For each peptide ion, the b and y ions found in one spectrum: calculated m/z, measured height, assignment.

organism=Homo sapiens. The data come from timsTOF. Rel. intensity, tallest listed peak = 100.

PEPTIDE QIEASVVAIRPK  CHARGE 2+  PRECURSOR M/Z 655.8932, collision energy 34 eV
400.267	63	y3+
442.230	100	b4+
513.351	45	y4+
584.388	57	y5+
683.456	94	y6+
782.525	64	y7+
869.557	61	y8+
940.594	53	y9+
1069.636	79	y10+
1182.720	21	y11+

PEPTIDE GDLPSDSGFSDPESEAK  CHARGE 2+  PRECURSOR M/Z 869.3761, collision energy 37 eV
470.225	100	b5+
660.320	55	y6+
672.284	51	b7+
729.305	28	b8+
775.347	77	y7+
862.379	76	y8+
876.373	30	b9+
1066.469	92	y10+
1153.501	34	y11+
1268.528	69	y12+
1355.560	54	y13+
1452.613	31	y14+

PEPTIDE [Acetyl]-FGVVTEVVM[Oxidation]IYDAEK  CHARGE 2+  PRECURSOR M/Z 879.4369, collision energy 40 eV
247.108	43	b2+
346.176	86	b3+
347.193	29	y3+
445.245	42	b4+
462.219	68	y4+
546.292	47	b5+
625.283	49	y5+
675.335	98	b6+
738.367	37	y6+
774.403	63	b7+
873.472	17	b8+
885.402	84	y7+
984.471	34	y8+
1020.507	25	b9+
1083.539	100	y9+
1133.591	23	b10+
1212.582	36	y10+
1313.629	38	y11+
1411.681	20	b12+
1412.698	24	y12+

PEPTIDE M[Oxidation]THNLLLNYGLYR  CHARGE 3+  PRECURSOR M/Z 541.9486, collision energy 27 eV
338.182	54	y2+
420.226	54	b7++
451.266	34	y3+
477.247	63	b8++
500.192	27	b4+
508.288	43	y4+
613.276	99	b5+
671.351	44	y5+
726.360	72	b6+
738.902	55	y12++
785.394	100	y6+
839.444	43	b7+
898.478	54	y7+
953.487	30	b8+

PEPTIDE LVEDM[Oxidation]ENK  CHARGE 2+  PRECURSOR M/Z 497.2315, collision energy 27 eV
342.202	64	b3+
537.234	40	y4+
652.261	63	y5+
781.303	100	y6+
880.372	61	y7+

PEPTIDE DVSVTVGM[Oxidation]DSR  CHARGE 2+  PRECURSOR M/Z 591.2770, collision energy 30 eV
524.213	45	y4+
581.235	67	y5+
680.303	100	y6+
781.351	26	y7+
880.419	60	y8+
967.451	59	y9+

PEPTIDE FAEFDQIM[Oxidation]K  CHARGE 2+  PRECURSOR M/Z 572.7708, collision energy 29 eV
348.155	75	b3+
407.232	97	y3+
495.224	76	b4+
535.291	100	y4+
650.318	74	y5+
738.309	89	b6+
797.386	69	y6+
926.429	70	y7+
997.466	98	y8+
998.429	52	b8+

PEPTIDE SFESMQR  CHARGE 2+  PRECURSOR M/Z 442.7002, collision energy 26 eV
303.178	41	y2+
364.150	50	b3+
434.218	45	y3+
521.250	54	y4+
650.293	100	y5+
797.361	35	y6+

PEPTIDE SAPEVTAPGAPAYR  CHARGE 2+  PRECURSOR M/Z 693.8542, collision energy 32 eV
385.172	60	b4+
484.240	60	b5+
506.272	49	y4+
577.309	52	y5+
585.288	27	b6+
656.325	70	b7+
731.383	100	y7+
802.421	32	y8+
903.468	40	y9+
1002.537	37	y10+
1131.579	18	y11+

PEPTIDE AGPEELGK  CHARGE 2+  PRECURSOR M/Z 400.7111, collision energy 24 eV
317.218	100	y3+
446.261	95	y4+
575.304	63	y5+
672.356	44	y6+
729.378	63	y7+

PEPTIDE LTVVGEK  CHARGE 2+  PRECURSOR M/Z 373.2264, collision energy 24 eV
276.155	19	y2+
333.177	21	y3+
432.245	77	y4+
531.314	45	y5+
632.361	100	y6+

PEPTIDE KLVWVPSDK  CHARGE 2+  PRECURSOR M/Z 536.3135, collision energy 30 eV
242.186	5	b2+
262.140	3	y2+
341.255	9	b3+
349.172	9	y3+
446.225	100	y4+
527.334	6	b4+
545.293	22	y5+
626.402	23	b5+
723.455	1	b6+
731.372	54	y6+
810.487	4	b7+
830.441	56	y7+
925.514	4	b8+
943.525	18	y8+

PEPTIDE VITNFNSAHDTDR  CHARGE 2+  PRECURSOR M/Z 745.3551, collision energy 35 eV
290.146	51	y2+
314.207	63	b3+
391.194	53	y3+
428.250	80	b4+
506.221	39	y4+
575.319	100	b5+
643.279	67	y5+
801.349	44	y7+
915.391	69	y8+
1062.460	38	y9+
1099.517	56	b10+
1176.503	25	y10+
1277.551	35	y11+

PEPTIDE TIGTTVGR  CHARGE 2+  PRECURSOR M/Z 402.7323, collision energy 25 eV
215.139	1	b2+
232.140	1	y2+
272.160	1	b3+
331.209	1	y3+
373.208	1	b4+
432.257	6	y4+
474.256	1	b5+
533.304	5	y5+
573.324	1	b6+
590.326	100	y6+
703.410	3	y7+